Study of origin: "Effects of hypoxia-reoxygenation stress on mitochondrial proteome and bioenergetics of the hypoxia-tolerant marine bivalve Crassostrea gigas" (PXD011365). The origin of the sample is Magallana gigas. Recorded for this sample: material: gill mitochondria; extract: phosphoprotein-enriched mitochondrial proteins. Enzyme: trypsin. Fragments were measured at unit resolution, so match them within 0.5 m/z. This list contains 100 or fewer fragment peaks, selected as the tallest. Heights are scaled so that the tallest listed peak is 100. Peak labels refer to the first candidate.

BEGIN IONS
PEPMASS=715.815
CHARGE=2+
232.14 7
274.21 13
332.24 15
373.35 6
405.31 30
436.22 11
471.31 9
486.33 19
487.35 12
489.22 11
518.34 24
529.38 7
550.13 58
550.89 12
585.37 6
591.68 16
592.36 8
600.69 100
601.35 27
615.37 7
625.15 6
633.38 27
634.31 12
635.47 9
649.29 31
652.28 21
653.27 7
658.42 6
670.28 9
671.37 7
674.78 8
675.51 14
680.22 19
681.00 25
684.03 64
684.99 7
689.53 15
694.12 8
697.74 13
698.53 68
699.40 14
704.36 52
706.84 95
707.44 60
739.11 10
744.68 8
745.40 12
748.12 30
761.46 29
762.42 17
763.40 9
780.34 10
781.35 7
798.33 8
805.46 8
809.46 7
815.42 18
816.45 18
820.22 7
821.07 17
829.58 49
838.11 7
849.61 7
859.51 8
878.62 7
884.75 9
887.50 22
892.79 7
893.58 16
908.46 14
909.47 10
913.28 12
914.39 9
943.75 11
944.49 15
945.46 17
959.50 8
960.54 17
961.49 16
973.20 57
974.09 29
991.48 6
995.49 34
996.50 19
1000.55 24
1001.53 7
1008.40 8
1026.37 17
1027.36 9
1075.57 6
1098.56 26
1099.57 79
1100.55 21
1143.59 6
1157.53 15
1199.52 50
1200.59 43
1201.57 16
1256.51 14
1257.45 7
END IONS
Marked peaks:
y2 274.21
y3 405.31
y4 518.34
y5 633.38
y6 761.46
y7 908.46
y8 995.49
y10 1199.52
y10^2 600.69
b2 232.14
b4 436.22
b6 670.28
b7 798.33
b8 913.28
b9 1026.37
b10 1157.53
b11 1256.51
y5-H2O 615.37
b6-H2O 652.28
b7-H2O 780.34
b9-H2O 1008.40
p-H2O^2 706.84
y5+i 634.31
y6+i 762.42
y7+i 909.47
y8+i 996.50
b9+i 1027.36
y10+i 1200.59
b11+i 1257.45
Hits: {"AC[Carbamidomethyl]GM[Oxidation]SFQDLMVR": "firm, 99%"}
Formula: C58H95N17O19S3; Bonds covered: 9 of 11; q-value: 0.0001; Measured neutral mass: 1429.615 Da